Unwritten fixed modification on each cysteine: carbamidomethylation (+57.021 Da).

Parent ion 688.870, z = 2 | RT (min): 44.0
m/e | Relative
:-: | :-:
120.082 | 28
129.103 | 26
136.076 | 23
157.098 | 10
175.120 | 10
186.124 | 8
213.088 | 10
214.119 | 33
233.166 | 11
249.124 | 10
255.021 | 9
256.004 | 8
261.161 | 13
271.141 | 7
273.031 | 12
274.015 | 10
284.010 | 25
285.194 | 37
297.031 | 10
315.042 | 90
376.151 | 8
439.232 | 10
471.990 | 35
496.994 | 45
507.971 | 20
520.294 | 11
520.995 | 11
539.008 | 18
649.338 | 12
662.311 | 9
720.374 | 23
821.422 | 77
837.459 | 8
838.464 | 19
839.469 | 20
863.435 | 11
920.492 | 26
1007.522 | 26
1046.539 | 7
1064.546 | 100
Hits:
#1 VGGVGSVTAEMLTR (99%)
Modifications: none; Formula: C57H101N17O20S; Matched intensity: 44%; Backbone bonds with an ion: 10 of 13; Measured neutral mass: 1375.725 Da; Order not shown by the fragments: V1-G2, M11-T13
Ions assigned:
m/z 129.103: a2
m/z 157.098: b2
m/z 175.120: y1
m/z 186.124: a3
m/z 214.119: b3
m/z 271.141: int GGVG
m/z 439.232: b6-H2O
m/z 520.294: y4
m/z 649.338: y5
m/z 720.374: y6
m/z 821.422: y7
m/z 920.492: y8
m/z 1007.522: y9
m/z 1046.539: y10-H2O
m/z 1064.546: y10

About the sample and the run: The sample comes from Homo sapiens. Precursor fragmentation: HCD.